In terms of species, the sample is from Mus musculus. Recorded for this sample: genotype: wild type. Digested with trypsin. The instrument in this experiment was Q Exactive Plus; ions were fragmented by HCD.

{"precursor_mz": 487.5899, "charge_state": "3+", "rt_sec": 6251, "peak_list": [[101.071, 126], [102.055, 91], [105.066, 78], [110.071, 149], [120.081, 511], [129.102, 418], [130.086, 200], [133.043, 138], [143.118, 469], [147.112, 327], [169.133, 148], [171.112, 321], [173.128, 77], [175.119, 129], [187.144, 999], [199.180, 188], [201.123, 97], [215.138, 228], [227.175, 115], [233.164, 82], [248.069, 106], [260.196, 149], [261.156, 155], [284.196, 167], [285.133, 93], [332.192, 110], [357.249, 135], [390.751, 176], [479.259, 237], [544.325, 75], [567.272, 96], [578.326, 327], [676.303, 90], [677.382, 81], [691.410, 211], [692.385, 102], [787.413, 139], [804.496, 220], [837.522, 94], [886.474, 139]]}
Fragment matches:
147.11  y1 +K
260.20  y2 +L
544.33  y4 +HF
787.41  y6 +NE
886.47  y7 +V
567.27  y9^2+ +SC[Carbamidomethyl]
215.14  b2 +TL
129.10  y1-H2O
130.09  y1-NH3
187.14  a2
102.06  immonium E
110.07  immonium H
120.08  immonium F
133.04  immonium C(cam)
Interpretation: TLLSC[Carbamidomethyl]VNEHFLK, almost certain
Mods: carbamidomethylation on C5 | Molecular formula: C65H105N17O19S | Mass error: -1.0 ppm | Intensity explained: 47% | Precursor neutral mass: 1459.748 Da | Cleavage: one end was not made by the enzyme